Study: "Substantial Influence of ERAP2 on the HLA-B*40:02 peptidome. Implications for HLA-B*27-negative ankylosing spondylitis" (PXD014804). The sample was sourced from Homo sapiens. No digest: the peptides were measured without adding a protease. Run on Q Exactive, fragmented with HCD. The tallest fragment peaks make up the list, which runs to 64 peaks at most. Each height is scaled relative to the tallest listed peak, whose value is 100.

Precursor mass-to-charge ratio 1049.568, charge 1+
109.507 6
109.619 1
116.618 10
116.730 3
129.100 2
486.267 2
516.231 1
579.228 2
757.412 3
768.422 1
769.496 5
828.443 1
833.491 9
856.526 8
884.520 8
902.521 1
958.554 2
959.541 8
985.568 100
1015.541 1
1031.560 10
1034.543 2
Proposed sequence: SELRSVLVM(ox) (90%)
Modified residues: oxidation on M9
Protein's organism: Homo sapiens
Precursor neutral mass: 1048.561 Da
Order taken from the database: S1-E2, L3-R4, S5-V8
Explained peaks: 486.27 (b4) | 768.42 (b7-NH3) | 769.50 (y7-CH4SO) | 833.49 (y7) | 856.53 (a8) | 884.52 (b8) | 985.57 (prec-CH4SO) | 1031.56 (prec-H2O)